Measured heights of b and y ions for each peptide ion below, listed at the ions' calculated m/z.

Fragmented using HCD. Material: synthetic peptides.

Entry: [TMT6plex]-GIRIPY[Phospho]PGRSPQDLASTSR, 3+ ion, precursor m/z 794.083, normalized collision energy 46
634.352 -- 100 [y6]
175.119 -- 88 [y1]
278.692 -- 47 [b3^2+]
287.192 -- 43 [b1]
556.377 -- 40 [b3]
974.490 -- 34 [y9]
400.276 -- 33 [b2]
521.268 -- 21 [y5]
262.151 -- 19 [y2]
749.379 -- 16 [y7]
1061.522 -- 15 [y10]
450.231 -- 13 [y4]
383.760 -- 10 [b5^2+]
669.461 -- 10 [b4]
686.352 -- 10 [y13^2+]
363.199 -- 9 [y3]
505.275 -- 9 [b6^2+]
873.948 -- 8 [b13^2+]
582.312 -- 7 [b8^2+]
335.234 -- 6 [b4^2+]
660.363 -- 6 [b9^2+]
877.437 -- 6 [y8]
531.265 -- 4 [y10^2+]
930.490 -- 4 [b14^2+]
1009.525 -- 4 [b16^2+]

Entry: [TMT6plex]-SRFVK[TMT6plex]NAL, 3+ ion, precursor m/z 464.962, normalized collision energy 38
620.372 -- 100 [b3]
538.843 -- 55 [y7^2+]
237.155 -- 48 [b2^2+]
674.440 -- 45 [y4]
132.102 -- 34 [y1]
719.440 -- 28 [b4]
203.139 -- 21 [y2]
595.874 -- 21 [b6^2+]
473.303 -- 17 [b2]
920.577 -- 17 [y6]
317.202 -- 14 [b1]
310.690 -- 10 [b3^2+]
460.792 -- 10 [y6^2+]
773.508 -- 10 [y5]
360.224 -- 7 [b4^2+]
387.258 -- 3 [y5^2+]

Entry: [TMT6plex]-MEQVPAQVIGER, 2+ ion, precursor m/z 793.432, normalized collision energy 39
618.312 -- 100 [b3]
717.380 -- 81 [b4]
490.253 -- 63 [b2]
175.119 -- 58 [y1]
869.484 -- 56 [y8]
361.211 -- 36 [b1]
1013.529 -- 15 [b7]
474.267 -- 13 [y4]
1225.681 -- 12 [b9]
968.552 -- 11 [y9]
1096.611 -- 11 [y10]
885.470 -- 10 [b6]
573.336 -- 7 [y5]
701.394 -- 5 [y6]
772.431 -- 5 [y7]
1411.745 -- 5 [b11]
304.162 -- 4 [y2]
351.201 -- 4 [y6^2+]
1112.597 -- 4 [b8]
814.433 -- 2 [b5]

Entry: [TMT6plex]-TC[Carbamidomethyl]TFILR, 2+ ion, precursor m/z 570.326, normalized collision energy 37
175.119 -- 100 [y1]
739.365 -- 95 [b4]
852.449 -- 60 [b5]
592.296 -- 45 [b3]
965.533 -- 20 [b6]
809.434 -- 18 [y6]
331.218 -- 12 [b1]
491.249 -- 11 [b2]
288.203 -- 9 [y2]
649.403 -- 8 [y5]
401.287 -- 4 [y3]

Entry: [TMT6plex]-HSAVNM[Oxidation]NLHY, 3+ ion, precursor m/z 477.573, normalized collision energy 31
525.298 -- 100 [b3]
454.261 -- 39 [b2]
227.634 -- 38 [b2^2+]
319.140 -- 38 [y2]
367.229 -- 36 [b1]
263.153 -- 31 [b3^2+]
807.345 -- 28 [y6]
624.367 -- 22 [b4]
369.708 -- 12 [b5^2+]
693.302 -- 12 [y5]
443.226 -- 11 [b6^2+]
546.267 -- 11 [y4]
184.118 -- 9 [b1^2+]
500.248 -- 8 [b7^2+]
738.410 -- 8 [b5]
432.224 -- 7 [y3]
182.081 -- 6 [y1]
312.687 -- 6 [b4^2+]
906.414 -- 5 [y7]
404.176 -- 3 [y6^2+]
556.790 -- 2 [b8^2+]
999.488 -- 1 [b7]

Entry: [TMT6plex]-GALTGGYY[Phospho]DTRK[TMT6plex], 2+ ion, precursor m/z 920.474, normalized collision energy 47
358.229 -- 100 [b2]
633.424 -- 69 [y3]
287.192 -- 68 [b1]
376.276 -- 57 [y1]
471.313 -- 40 [b3]
572.361 -- 20 [b4]
686.403 -- 17 [b6]
629.382 -- 11 [b5]
849.467 -- 10 [b7]
532.377 -- 8 [y2]
1207.523 -- 2 [b9]
1211.566 -- 2 [y7]

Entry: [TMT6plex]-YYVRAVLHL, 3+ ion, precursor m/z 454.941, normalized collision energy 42
406.237 -- 100 [b4^2+]
491.290 -- 60 [b6^2+]
441.755 -- 43 [b5^2+]
393.234 -- 31 [b1]
556.297 -- 31 [b2]
269.161 -- 21 [y2]
655.365 -- 17 [b3]
547.832 -- 15 [b7^2+]
132.102 -- 12 [y1]
981.572 -- 8 [b6]
882.503 -- 6 [b5]
811.466 -- 4 [b4]

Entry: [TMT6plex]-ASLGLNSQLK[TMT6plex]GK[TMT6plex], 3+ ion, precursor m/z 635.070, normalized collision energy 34
376.276 -- 100 [y1]
433.297 -- 100 [y2]
701.943 -- 100 [y9^2+]
802.001 -- 100 [y11^2+]

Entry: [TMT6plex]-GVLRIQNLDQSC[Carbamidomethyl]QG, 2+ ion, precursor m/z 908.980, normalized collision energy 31
619.875 -- 100 [b9^2+]
871.464 -- 41 [b13^2+]
807.435 -- 26 [b12^2+]
1238.742 -- 19 [b9]
727.420 -- 15 [b11^2+]
683.904 -- 13 [b10^2+]
364.129 -- 11 [y3]
204.098 -- 10 [y2]
1453.832 -- 8 [b11]
386.260 -- 6 [b2]
1366.800 -- 6 [b10]
579.219 -- 5 [y5]
896.588 -- 5 [b6]
1010.631 -- 5 [b7]
1123.715 -- 5 [b8]
451.161 -- 4 [y4]
505.819 -- 4 [b7^2+]
562.361 -- 4 [b8^2+]
655.445 -- 4 [b4]
287.192 -- 3 [b1]
499.344 -- 3 [b3]
768.529 -- 2 [b5]

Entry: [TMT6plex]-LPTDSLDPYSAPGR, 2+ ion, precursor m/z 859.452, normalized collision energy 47
747.378 -- 100 [y7]
343.254 -- 75 [b1]
329.193 -- 69 [y3]
175.119 -- 67 [y1]
656.382 -- 20 [b4]
400.230 -- 18 [y4]
487.262 -- 13 [y5]
743.414 -- 9 [b5]
971.525 -- 7 [b7]
232.140 -- 5 [y2]
541.355 -- 4 [b3]
650.326 -- 4 [y6]
440.307 -- 2 [b2]
856.498 -- 2 [b6]

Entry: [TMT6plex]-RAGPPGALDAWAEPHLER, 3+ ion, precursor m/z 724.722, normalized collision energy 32
532.806 -- 100 [b9^2+]
651.357 -- 62 [y5]
568.325 -- 42 [b10^2+]
851.437 -- 41 [y7]
761.404 -- 35 [b13^2+]
661.364 -- 24 [b11^2+]
696.883 -- 22 [b12^2+]
1037.516 -- 22 [y8]
1108.553 -- 22 [y9]
175.119 -- 19 [y1]
780.400 -- 17 [y6]
1064.605 -- 16 [b9]
1135.642 -- 14 [b10]
1223.580 -- 14 [y10]
418.751 -- 13 [b7^2+]
475.293 -- 13 [b8^2+]
326.182 -- 12 [y5^2+]
999.523 -- 8 [b17^2+]
836.494 -- 7 [b7]
417.246 -- 5 [y3]
519.262 -- 5 [y8^2+]
554.305 -- 5 [y4]
878.460 -- 5 [b15^2+]
304.162 -- 4 [y2]
383.232 -- 4 [b6^2+]
277.656 -- 3 [y4^2+]
426.222 -- 3 [y7^2+]
765.457 -- 3 [b6]
949.578 -- 3 [b8]
1521.801 -- 3 [b13]
306.195 -- 2 [b4^2+]
354.721 -- 2 [b5^2+]
386.271 -- 2 [b1]
554.780 -- 2 [y9^2+]
611.383 -- 2 [b4]
809.931 -- 2 [b14^2+]
829.918 -- 2 [y15^2+]
1321.721 -- 2 [b11]
1336.664 -- 2 [y11]
257.669 -- 1 [b3^2+]
514.330 -- 1 [b3]
1392.759 -- 1 [b12]

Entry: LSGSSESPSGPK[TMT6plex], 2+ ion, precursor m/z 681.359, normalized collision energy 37
714.435 -- 100 [y5]
801.467 -- 33 [y6]
530.350 -- 30 [y3]
473.328 -- 29 [y2]
617.382 -- 25 [y4]
376.276 -- 9 [y1]
201.123 -- 8 [b2]
930.509 -- 6 [y7]
1017.541 -- 6 [y8]
401.237 -- 5 [y6^2+]
345.177 -- 3 [b4]
258.145 -- 2 [b3]
432.209 -- 1 [b5]
561.251 -- 1 [b6]
648.284 -- 1 [b7]